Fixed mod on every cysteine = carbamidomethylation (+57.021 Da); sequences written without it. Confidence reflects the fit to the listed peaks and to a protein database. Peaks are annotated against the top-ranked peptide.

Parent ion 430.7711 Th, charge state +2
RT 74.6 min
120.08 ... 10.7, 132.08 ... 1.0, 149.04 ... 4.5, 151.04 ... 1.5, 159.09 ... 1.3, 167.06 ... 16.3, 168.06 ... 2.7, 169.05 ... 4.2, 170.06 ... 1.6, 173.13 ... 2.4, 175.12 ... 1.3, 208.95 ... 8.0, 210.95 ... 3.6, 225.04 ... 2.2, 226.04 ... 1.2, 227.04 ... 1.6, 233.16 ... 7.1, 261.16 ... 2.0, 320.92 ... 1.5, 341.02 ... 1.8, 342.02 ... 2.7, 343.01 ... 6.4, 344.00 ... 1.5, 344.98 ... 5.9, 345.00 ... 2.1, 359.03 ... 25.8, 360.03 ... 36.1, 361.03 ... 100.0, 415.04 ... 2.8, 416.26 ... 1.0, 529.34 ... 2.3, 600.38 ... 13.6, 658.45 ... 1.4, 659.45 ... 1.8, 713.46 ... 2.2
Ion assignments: 120.08 is imm(F), 175.12 is y1, 233.16 is a2, 261.16 is b2, 416.26 is y3, 529.34 is y4, 600.38 is y5, 713.46 is y6
Peptide call: FLALQIR
How sure: fairly confident
Modified residues: none
Formula: C41H69N11O9
Monoisotopic mass: 859.5280 Da
Error: -0.4 ppm
Backbone bonds with an ion: 5 of 6
Species: Phaffia rhodozyma
Neutral mass: 859.528 Da
Residues the ladder does not order: Q5-I6

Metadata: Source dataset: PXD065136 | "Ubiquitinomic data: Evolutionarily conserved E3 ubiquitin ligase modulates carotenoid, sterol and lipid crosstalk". Sample from Phaffia rhodozyma. enzyme=trypsin. Instrument: Q Exactive HF-X, HCD.